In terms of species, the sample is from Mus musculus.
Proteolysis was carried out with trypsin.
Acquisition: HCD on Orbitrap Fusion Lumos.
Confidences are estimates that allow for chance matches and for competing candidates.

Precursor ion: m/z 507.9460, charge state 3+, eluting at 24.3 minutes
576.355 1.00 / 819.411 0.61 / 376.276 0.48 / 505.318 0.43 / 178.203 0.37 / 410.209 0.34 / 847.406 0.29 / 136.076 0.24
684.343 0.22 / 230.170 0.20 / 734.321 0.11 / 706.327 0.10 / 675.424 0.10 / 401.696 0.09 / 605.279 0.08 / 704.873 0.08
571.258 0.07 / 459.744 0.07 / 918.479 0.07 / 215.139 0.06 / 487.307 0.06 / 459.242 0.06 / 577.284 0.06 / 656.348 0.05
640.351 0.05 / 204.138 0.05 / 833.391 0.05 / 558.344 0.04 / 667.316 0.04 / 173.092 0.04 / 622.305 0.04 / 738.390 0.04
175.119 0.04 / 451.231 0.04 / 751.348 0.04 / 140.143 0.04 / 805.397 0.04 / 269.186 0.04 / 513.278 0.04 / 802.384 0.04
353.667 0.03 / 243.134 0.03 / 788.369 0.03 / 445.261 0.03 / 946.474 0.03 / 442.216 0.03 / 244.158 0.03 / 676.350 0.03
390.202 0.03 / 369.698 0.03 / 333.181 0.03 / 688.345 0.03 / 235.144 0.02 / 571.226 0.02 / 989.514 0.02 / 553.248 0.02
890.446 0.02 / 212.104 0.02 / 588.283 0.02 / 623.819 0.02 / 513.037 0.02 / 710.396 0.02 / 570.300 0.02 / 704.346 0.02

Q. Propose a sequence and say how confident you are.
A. LENRGNYVAEK(+229.16) [0.99]

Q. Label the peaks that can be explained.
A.
376.276  y1
505.318  y2
576.355  y3
675.424  y4
640.351  y9++
704.873  y10++
243.134  b2
513.278  b4
570.300  b5
684.343  b6
847.406  b7
946.474  b8
487.307  y2-H2O
244.158  y2-H2O++
558.344  y3-H2O
667.316  b6-NH3
215.139  a2
656.348  a6
819.411  a7
918.479  a8
442.216  NRGN internal
136.076  imm(Y)
230.170  tag ion